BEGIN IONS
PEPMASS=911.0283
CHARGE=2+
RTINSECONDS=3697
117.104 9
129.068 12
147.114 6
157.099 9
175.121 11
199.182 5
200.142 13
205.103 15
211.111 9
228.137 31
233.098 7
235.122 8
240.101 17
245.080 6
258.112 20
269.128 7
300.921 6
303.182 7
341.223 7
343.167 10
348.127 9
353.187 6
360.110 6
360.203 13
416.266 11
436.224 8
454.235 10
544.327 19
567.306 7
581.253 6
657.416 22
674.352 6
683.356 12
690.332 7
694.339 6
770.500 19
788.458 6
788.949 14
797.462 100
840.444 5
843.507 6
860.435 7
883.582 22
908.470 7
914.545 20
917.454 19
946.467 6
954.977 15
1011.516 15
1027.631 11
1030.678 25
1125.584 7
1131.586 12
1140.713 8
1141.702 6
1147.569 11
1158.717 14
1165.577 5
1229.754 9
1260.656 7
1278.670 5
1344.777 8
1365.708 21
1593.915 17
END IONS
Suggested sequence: VQPGNGQLIANLLEQVK
Match confidence: probable
Formula: C80H137N23O25; Theoretical neutral mass: 1820.0156 Da; Matched intensity: 32%; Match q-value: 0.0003; Species: Leuconostoc gasicomitatum; Neutral mass: 1820.042 Da; Residues the ladder does not order: V1-Q2, P3-Q7, N11-V16
Labelled peaks: 147.114 y1, 200.142 a2, 211.111 b2-NH3, 228.137 b2, 269.128 int. PGN, 341.223 int. NLL, 788.458 y15-H2O^2, 788.949 y15-NH3^2, 797.462 y15^2, 843.507 y7, 914.545 y8, 1027.631 y9, 1140.713 y10, 1593.915 y15
Probable co-eluting peptide: TMDEDAQFLLLQLQR [z=2] - 175.121 y1, 233.098 b2, 303.182 y2, 348.127 b3, 416.266 y3, 544.327 y4, 657.416 y5, 770.500 y6, 883.582 y7, 1158.717 y9, 1229.754 y10, 1344.777 y11

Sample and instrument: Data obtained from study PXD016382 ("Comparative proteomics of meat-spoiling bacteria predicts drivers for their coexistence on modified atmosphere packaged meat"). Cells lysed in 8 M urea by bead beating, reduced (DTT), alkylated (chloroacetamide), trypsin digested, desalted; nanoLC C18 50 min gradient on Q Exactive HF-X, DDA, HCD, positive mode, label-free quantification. Sample conditions: material: bacterial cells; medium: meat simulation medium; time: exponential growth phase. The digestion used trypsin. Instrument used: Q Exactive HF-X. Fragmentation used: HCD.